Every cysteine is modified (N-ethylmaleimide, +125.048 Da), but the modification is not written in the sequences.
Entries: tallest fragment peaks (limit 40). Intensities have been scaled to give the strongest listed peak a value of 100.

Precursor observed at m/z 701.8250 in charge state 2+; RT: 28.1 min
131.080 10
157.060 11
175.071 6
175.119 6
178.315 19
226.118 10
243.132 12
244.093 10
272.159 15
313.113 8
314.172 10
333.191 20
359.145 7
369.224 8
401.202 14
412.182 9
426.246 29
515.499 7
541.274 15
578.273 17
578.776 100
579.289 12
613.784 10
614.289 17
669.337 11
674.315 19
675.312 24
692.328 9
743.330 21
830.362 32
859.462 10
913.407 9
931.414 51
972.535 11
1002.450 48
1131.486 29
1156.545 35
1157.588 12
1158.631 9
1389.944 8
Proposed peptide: SALEATSSDN(deam)GPPR, 0.99
Modifications: deamidation on N10 | Formula: C56H91N17O25 | Monoisotopic mass: 1401.6372 Da | Backbone bonds with an ion: 10 of 13 | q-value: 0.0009 | Residues the ladder does not order: S1-L3, S8-D9
Assigned peaks: 175.119 (y1); 369.224 (y3); 426.246 (y4); 541.274 (y5); 743.330 (y7); 830.362 (y8); 931.414 (y9); 1002.450 (y10); 272.159 (b3); 401.202 (b4); 1131.486 (b12); 913.407 (y9-H2O); 613.784 (y12-H2O++); 131.080 (a2); 157.060 (int(SS-H2O)); 175.071 (int(SS)); 243.132 (int(LE)); 314.172 (int(ALE))

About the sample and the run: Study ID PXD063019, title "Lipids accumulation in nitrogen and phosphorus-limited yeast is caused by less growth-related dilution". Species listed for the study: Yarrowia lipolytica and Rhodotorula toruloides. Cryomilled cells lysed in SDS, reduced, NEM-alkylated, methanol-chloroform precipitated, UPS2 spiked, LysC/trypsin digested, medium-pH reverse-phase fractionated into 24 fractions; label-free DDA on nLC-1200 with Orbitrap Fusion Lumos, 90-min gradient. Sample details: strain: IFO0880; material: cells; method: label-free data-dependent acquisition, Orbitrap Fusion Lumos. Digestion enzyme: trypsin. Fragmented using HCD.